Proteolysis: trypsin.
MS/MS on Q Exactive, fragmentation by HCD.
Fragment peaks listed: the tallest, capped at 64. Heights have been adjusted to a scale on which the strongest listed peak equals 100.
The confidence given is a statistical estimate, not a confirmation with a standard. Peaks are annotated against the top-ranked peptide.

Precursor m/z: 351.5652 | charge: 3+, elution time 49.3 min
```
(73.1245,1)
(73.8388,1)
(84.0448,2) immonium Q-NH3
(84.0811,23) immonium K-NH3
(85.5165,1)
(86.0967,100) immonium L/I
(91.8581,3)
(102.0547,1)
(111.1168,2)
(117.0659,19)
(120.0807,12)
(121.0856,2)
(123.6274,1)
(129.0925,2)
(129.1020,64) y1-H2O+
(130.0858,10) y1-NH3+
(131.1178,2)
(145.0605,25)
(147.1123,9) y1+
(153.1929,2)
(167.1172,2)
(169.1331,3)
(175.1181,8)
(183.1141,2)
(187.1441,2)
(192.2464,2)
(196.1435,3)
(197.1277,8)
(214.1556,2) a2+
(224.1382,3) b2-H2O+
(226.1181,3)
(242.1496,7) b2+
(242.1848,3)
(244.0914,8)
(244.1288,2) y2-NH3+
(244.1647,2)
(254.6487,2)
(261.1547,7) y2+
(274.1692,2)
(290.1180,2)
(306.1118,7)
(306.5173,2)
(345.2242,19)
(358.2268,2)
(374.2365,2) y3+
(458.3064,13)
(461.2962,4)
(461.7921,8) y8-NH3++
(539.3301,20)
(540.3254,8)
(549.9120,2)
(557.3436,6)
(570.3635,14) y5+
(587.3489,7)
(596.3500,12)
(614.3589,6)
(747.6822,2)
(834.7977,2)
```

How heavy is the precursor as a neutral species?
Result 1051.674 Da; calc: (m/z − 1.00728) × 3.

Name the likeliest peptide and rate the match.
IQLKPVLNK (0.98)

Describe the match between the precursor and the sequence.
-1.5 ppm, based on a calculated m/z of 351.5657.

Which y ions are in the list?
y1, y2, y3 and y5.

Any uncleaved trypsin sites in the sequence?
Missed cleavages: none.

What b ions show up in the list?
b2.